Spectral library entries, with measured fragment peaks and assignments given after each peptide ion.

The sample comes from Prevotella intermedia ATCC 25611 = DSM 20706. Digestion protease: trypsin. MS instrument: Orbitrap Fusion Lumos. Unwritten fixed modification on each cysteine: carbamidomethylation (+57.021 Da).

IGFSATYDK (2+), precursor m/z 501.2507
84.08 | 2 (imm(K-NH3))
86.10 | 100 (imm(L/I))
120.08 | 54 (imm(F))
129.10 | 5 (y1-H2O)
130.09 | 3 (y1-NH3)
136.08 | 3 (imm(Y))
143.12 | 14 (a2)
147.11 | 7 (y1)
171.11 | 23 (b2)
177.10 | 3 (internal-GF-CO)
205.10 | 2 (internal-GF)
207.11 | 4 (internal-FS-CO)
235.11 | 4 (internal-FS)
242.11 | 2 (internal-SAT-H2O)
260.12 | 3 (internal-SAT)
262.14 | 11 (y2)
273.16 | 2
274.12 | 2 (internal-GFS-H2O)
292.13 | 2 (internal-GFS)
345.16 | 3
373.22 | 2
380.15 | 3 (internal-TYD)
389.18 | 2
407.19 | 3 (y3-H2O)
425.20 | 16 (y3)
446.20 | 2
451.18 | 2 (internal-ATYD)
464.21 | 3
526.25 | 16 (y4)
538.22 | 2
579.28 | 2 (y5-H2O)
597.29 | 18 (y5)
609.27 | 3
666.31 | 4 (y6-H2O)
684.32 | 42 (y6)
813.38 | 3 (y7-H2O)
829.45 | 4
831.39 | 26 (y7)
870.40 | 7 (y8-H2O)
888.41 | 84 (y8)
Estimated probability: 99%